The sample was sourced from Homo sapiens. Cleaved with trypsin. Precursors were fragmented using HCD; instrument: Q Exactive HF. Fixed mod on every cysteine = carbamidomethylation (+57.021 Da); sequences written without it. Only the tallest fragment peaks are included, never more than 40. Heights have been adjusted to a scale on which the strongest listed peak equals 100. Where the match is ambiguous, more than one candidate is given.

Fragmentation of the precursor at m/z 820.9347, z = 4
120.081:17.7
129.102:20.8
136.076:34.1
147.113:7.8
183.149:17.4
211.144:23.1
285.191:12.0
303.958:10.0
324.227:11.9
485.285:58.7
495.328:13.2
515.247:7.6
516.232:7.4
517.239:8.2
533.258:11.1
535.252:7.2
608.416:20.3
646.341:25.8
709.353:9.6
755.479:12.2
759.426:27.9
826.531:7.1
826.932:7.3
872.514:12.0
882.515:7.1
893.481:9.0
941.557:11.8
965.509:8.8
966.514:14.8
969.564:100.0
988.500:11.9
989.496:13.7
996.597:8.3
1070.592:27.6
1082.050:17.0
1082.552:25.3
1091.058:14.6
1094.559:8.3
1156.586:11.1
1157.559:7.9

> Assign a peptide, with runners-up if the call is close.
KGVPIIFADELDDSKPPPSSSMPLILQEEK
ID confidence: very high

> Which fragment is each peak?
Imm-F at 120.081, y1-H2O at 129.102, y1 at 147.113, int(PI-CO) at 183.149, int(PI) at 211.144, b3 at 285.191, int(PII) at 324.227, y8²⁺ at 485.285, b5 at 495.328, y4-H2O at 515.247, y4-NH3 at 516.232, y4 at 533.258, b6 at 608.416, y5 at 646.341, b7 at 755.479, y6 at 759.426, b8 at 826.531, y15²⁺ at 826.932, y7 at 872.514, b9 at 941.557, y8 at 969.564, b10 at 1070.592, b21-H2O²⁺ at 1082.050, b21-NH3²⁺ at 1082.552, b21²⁺ at 1091.058, b22²⁺ at 1156.586

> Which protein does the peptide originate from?
Dystroglycan 1 (DAG1, Q14118), residues 794 to 823.

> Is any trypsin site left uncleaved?
The count is 1, after K1.